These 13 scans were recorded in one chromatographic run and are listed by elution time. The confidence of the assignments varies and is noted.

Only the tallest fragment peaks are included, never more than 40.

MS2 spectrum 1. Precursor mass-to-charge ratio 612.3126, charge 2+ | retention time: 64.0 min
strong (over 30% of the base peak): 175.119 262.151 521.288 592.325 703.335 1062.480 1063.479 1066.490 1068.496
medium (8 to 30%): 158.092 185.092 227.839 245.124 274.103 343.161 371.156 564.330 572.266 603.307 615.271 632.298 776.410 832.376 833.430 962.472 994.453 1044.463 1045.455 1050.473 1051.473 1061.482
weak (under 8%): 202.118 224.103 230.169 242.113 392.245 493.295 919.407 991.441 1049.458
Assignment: [TMTpro]-SEAPSGESR
Match probability: 99%
Labelled peaks: y1-NH3 158.092 | y1 175.119 | int PS 185.092 | int PSG-H2O 224.103 | int PSG 242.113 | y2-NH3 245.124 | y2 262.151 | int SGE 274.103 | int PSGE 371.156 | b1 392.245 | a2 493.295 | b2 521.288 | a3 564.330 | b3 592.325 | precursor-H2O(2+) 603.307 | y6-NH3 615.271 | y6 632.298 | y7 703.335 | b5 776.410 | y8 832.376 | b6 833.430 | b7 962.472

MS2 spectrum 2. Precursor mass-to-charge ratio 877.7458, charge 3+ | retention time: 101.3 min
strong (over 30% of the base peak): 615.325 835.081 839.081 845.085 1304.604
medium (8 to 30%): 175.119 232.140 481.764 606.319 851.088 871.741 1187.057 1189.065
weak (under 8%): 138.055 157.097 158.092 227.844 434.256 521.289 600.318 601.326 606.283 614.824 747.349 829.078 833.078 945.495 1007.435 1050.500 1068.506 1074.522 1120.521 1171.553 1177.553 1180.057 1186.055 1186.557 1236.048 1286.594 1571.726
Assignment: [TMTpro]-ESPSTRPST[Phospho]PSLEGSQSSAEGR
Match probability: 70%
Other candidates: [TMTpro]-ESPSTRPS[Phospho]TPSLEGSQSSAEGR, probability 20%
Localization is not certain.
Labelled peaks (best match): y1-NH3 158.092 | y1 175.119 | y2 232.140 | b1 434.256 | b6(2+) 481.764 | b2 521.289 | y6 606.283 | b9-H3PO4(2+) 615.325 | b11-H2O(2+) 747.349 | precursor-H3PO4(3+) 845.085 | precursor-H2O(3+) 871.741 | b6-NH3 945.495 | y10 1007.435 | y21-H3PO4(2+) 1050.500 | y11 1120.521 | y13-H2O 1286.594 | y13 1304.604 | y16-H3PO4 1571.726

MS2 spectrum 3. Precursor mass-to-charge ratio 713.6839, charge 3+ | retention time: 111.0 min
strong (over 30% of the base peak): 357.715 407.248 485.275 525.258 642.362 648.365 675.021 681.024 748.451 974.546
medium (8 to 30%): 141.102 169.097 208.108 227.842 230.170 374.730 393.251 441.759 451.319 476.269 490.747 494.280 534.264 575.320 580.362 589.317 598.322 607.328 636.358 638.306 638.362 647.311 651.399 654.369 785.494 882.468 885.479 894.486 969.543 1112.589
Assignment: [TMTpro]-RSPS[Phospho]VS[Phospho]SPEPAEK[TMTpro]
Match probability: 55%
Other candidates: [TMTpro]-RSPS[Phospho]VSS[Phospho]PEPAEK[TMTpro], probability 20%; [TMTpro]-RS[Phospho]PSVS[Phospho]SPEPAEK[TMTpro], probability 15%; [TMTpro]-RS[Phospho]PSVSS[Phospho]PEPAEK[TMTpro], probability 5%
Localization is not certain.
Labelled peaks (best match): int PA-CO 141.102 | int PA 169.097 | b4-H3PO4(2+) 357.715 | y4(2+) 374.730 | b5-H3PO4(2+) 407.248 | y1 451.319 | b6-H3PO4(2+) 490.747 | b7-H3PO4(2+) 534.264 | y2 580.362 | b9-H3PO4(2+) 647.311 | y3 651.399 | precursor-H3PO4(3+) 681.024 | y4 748.451 | y6 974.546

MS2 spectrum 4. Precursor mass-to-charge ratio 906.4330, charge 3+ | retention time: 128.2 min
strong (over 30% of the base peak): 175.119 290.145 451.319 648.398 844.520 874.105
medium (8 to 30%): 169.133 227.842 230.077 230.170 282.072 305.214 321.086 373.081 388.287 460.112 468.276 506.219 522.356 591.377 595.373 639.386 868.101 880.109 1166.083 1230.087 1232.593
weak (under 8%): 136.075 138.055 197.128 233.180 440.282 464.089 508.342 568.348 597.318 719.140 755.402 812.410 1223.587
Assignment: [TMTpro]-YESQLS[Phospho]TNEEK[TMTpro]VDTDDR
Match probability: 65%
Other candidates: [TMTpro]-YESQLST[Phospho]NEEK[TMTpro]VDTDDR, probability 20%
Localization is not certain.
Labelled peaks (best match): imm(Y) 136.075 | y1 175.119 | y2 290.145 | intact tag 305.214 | a1 440.282 | b1 468.276 | y4 506.219 | b2 597.318 | b4 812.410

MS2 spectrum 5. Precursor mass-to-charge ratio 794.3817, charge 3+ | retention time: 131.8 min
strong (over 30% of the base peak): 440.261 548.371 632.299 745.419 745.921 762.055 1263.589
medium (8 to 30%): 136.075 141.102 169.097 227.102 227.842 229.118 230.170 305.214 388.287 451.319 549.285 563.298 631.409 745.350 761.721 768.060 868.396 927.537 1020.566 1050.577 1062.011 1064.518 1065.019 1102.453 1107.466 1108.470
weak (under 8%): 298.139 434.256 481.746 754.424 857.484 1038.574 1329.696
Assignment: [TMTpro]-NREEEWDPEYT[Phospho]PK[TMTpro]
Match probability: 99%
Labelled peaks: imm(Y) 136.075 | int PE 227.102 | intact tag 305.214 | y1 451.319 | b5(2+) 481.746 | y2 548.371 | y3-H3PO4 631.409 | b7(2+) 632.299 | b9(2+) 745.350 | precursor-H3PO4(3+) 761.721 | precursor-H3PO4(3+) M+1 762.055 | b11-H3PO4(2+) 868.396 | y6-H3PO4 1020.566 | b7 1263.589

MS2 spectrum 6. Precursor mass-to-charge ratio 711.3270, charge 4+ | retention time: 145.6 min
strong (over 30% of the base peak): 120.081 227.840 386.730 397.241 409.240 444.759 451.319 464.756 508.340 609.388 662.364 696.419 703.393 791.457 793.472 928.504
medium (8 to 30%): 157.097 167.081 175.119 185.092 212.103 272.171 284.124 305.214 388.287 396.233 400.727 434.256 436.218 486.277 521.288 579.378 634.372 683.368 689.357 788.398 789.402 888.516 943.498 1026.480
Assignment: [TMTpro]-ESIS[Phospho]PQPADSAC[Carbamidomethyl]SS[Phospho]PAPSTGK[TMTpro]
Match probability: 60%
Other candidates: [TMTpro]-ESIS[Phospho]PQPADS[Phospho]AC[Carbamidomethyl]SSPAPSTGK[TMTpro], probability 20%; [TMTpro]-ESIS[Phospho]PQPADSAC[Carbamidomethyl]S[Phospho]SPAPSTGK[TMTpro], probability 15%
Localization is not certain.
Labelled peaks (best match): int PS-CO 157.097 | int PS-H2O 167.081 | int PS 185.092 | int PAD 284.124 | intact tag 305.214 | y5(2+) 397.241 | b1 434.256 | y1 451.319 | y2 508.340 | b2 521.288 | y3 609.388 | b3 634.372 | y4 696.419 | b4-H3PO4 703.393 | y5 793.472 | b6-H3PO4 928.504 | b6 1026.480

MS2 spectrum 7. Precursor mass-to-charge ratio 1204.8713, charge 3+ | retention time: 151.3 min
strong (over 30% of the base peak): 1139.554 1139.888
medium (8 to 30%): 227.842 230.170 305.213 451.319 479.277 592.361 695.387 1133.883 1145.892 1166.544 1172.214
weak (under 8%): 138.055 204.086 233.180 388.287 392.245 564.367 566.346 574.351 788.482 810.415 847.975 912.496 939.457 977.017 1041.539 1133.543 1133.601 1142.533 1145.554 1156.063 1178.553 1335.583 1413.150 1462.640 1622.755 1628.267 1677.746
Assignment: [TMTpro]-SSLPVTEDEK[TMTpro]EEES[Phospho]S[Phospho]EEEDEDK[TMTpro]
Match probability: 99%
Labelled peaks: intact tag 305.213 | b1 392.245 | y1 451.319 | b2 479.277 | a3 564.367 | y2 566.346 | b3-H2O 574.351 | b3 592.361 | y3 695.387 | b5 788.482 | y4 810.415 | b10(2+) 847.975 | b11(2+) 912.496 | y5 939.457 | b12(2+) 977.017 | b13(2+) 1041.539 | b8 1133.601 | precursor-H3PO4(3+) 1172.214

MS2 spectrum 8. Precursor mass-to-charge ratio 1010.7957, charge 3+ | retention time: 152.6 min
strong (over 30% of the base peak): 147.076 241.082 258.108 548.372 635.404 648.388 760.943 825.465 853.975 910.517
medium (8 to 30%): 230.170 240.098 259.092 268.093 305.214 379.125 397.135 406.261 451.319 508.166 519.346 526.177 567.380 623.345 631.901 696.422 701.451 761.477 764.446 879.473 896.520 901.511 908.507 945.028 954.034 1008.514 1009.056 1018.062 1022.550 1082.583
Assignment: [TMTpro]-TIELM[Oxidation]NTS[Phospho]VM[Oxidation]EDQNEDESPK[TMTpro]
Match probability: 60%
Other candidates: [TMTpro]-TIELM[Oxidation]NT[Phospho]SVM[Oxidation]EDQNEDESPK[TMTpro], probability 35%
Localization is not certain.
Labelled peaks (best match): intact tag 305.214 | b1 406.261 | y1 451.319 | b2 519.346 | y2 548.372 | y3 635.404 | b3 648.388 | b4 761.477 | y4 764.446 | y5 879.473 | b5 908.507 | y6 1008.514 | b6 1022.550

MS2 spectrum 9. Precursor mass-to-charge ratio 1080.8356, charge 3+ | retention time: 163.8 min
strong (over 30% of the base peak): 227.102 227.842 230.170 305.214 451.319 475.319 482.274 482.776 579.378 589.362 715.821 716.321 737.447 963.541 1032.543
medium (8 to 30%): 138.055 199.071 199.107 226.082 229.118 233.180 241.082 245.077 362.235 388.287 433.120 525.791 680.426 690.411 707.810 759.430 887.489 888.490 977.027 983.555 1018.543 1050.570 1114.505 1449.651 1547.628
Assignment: [TMTpro]-GLNTS[Phospho]QESDDDILDESSSPEGTQK[TMTpro]
Match probability: 95%
Labelled peaks: int PE-CO 199.107 | int PE 227.102 | int DI 229.118 | int DE 245.077 | intact tag 305.214 | b1 362.235 | int SDDD 433.120 | y1 451.319 | b2 475.319 | y6(2+) 482.274 | y6(2+) M+1 482.776 | y7(2+) 525.791 | y2 579.378 | b3 589.362 | y3 680.426 | b4 690.411 | y4 737.447 | b5-H3PO4 759.430 | b6-H3PO4 887.489 | b6-H3PO4 M+1 888.490 | y6 963.541 | y7 1050.570 | b7 1114.505

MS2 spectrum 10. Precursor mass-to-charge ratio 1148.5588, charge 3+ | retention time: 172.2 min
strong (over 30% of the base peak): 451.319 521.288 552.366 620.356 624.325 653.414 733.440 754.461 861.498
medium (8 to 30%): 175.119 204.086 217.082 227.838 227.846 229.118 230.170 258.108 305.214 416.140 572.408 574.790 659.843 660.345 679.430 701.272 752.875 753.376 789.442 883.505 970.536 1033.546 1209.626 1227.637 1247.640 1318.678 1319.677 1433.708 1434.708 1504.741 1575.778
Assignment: [TMTpro]-TDVIQGDDVADAASEVEVS[Phospho]STSETTTK[TMTpro]
Match probability: 40%
Other candidates: [TMTpro]-TDVIQGDDVADAASEVEVSS[Phospho]TSETTTK[TMTpro], probability 40%; [TMTpro]-TDVIQGDDVADAASEVEVSST[Phospho]SETTTK[TMTpro], probability 10%
Localization is not certain.
Labelled peaks (best match): int SE 217.082 | int EV 229.118 | int ADA 258.108 | intact tag 305.214 | int QGDD 416.140 | y1 451.319 | b2 521.288 | y2 552.366 | b3 620.356 | y3 653.414 | b4 733.440 | y4 754.461 | b5 861.498 | y5 883.505 | y6 970.536 | b7 1033.546 | y9-H3PO4 1227.637 | b9 1247.640 | b10 1318.678 | b10 M+1 1319.677 | b11 1433.708 | b11 M+1 1434.708 | b12 1504.741 | b13 1575.778

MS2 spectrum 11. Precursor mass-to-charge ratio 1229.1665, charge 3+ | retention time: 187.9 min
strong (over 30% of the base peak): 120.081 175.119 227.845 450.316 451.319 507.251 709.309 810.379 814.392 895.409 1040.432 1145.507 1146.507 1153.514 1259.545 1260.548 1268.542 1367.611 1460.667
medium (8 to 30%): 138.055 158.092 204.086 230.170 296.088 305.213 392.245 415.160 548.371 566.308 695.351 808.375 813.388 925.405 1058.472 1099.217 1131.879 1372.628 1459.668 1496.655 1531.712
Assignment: [TMTpro]-SSSEDDDLDVES[Phospho]DFDDASINSYSVSDGSTSR
Match probability: 80%
Other candidates: [TMTpro]-SSSEDDDLDVESDFDDAS[Phospho]INSYSVSDGSTSR, probability 15%
Localization is not certain.
Labelled peaks (best match): imm(F) 120.081 | y1-NH3 158.092 | y1 175.119 | intact tag 305.213 | b1 392.245 | y5 507.251 | b3 566.308 | b4 695.351 | y7 709.309 | y8 808.375 | b5 810.379 | y9 895.409 | b6 925.405 | b7 1040.432 | y10 1058.472 | y11 1145.507 | y11 M+1 1146.507 | b8 1153.514 | y12 1259.545 | y12 M+1 1260.548 | b9 1268.542 | b10 1367.611 | y13 1372.628 | y14 1459.668 | y14 M+1 1460.667 | b11 1496.655

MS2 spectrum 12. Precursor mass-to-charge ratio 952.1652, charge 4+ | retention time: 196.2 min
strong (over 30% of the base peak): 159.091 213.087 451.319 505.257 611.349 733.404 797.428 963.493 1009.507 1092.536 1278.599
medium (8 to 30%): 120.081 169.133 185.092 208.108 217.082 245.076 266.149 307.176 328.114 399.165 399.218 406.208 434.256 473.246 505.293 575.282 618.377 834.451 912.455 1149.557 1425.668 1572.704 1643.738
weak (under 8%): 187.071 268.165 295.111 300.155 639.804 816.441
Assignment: [TMTpro]-EALDTEEGEFM[Oxidation]AC[Carbamidomethyl]S[Phospho]PVALDESDPDWC[Carbamidomethyl]K[TMTpro]
Match probability: 80%
Other candidates: [TMTpro]-EALDTEEGEFM[Oxidation]AC[Carbamidomethyl]SPVALDES[Phospho]DPDWC[Carbamidomethyl]K[TMTpro], probability 20%
Localization is not certain.
Labelled peaks (best match): imm(F) 120.081 | imm(W) 159.091 | int DP-CO 185.092 | int EG 187.071 | int DP 213.087 | int DT 217.082 | int DE 245.076 | int PVA 268.165 | int FM[Oxidation] 295.111 | int ALD 300.155 | int DPD 328.114 | int PDW 399.165 | y3(2+) 399.218 | b1 434.256 | y1 451.319 | y5(2+) 505.257 | b2 505.293 | y2 611.349 | b3 618.377 | b4 733.404 | y3 797.428 | b5-H2O 816.441 | b5 834.451 | y4 912.455 | b6 963.493 | y5 1009.507 | b7 1092.536 | b8 1149.557 | b9 1278.599 | b10 1425.668 | b11 1572.704 | b12 1643.738

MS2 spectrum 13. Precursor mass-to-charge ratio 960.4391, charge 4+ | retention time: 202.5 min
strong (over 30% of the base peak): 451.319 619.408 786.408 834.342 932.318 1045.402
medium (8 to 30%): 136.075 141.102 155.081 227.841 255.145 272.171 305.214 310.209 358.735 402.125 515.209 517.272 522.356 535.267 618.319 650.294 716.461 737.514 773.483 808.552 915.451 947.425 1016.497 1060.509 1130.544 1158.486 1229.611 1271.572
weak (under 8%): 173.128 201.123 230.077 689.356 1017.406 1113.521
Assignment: [TMTpro]-DDDS[Phospho]DLILNDGDISLTYGDSTVNTEPATSSAPR
Match probability: 90%
Labelled peaks: imm(Y) 136.075 | int IS-CO 173.128 | int IS 201.123 | int ND 230.077 | y2-NH3 255.145 | y2 272.171 | intact tag 305.214 | int NDGD 402.125 | y5 517.272 | b2 535.267 | y6 618.319 | b3 650.294 | y7 689.356 | y8 786.408 | b5-H3PO4 834.342 | y9 915.451 | b5 932.318 | b6-H3PO4 947.425 | y10 1016.497 | a6 1017.406 | b6 1045.402 | b7-H3PO4 1060.509 | y11-NH3 1113.521 | y11 1130.544 | b7 1158.486 | y12 1229.611 | b8 1271.572

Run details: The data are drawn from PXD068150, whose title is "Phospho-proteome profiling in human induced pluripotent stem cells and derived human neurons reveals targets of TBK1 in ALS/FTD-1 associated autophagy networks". Biological source: Homo sapiens. Conditions of this sample: method: TMTpro 18-plex, Orbitrap HCD MS2. The proteins underwent trypsin digestion. The technique used to fragment the peptides was HCD.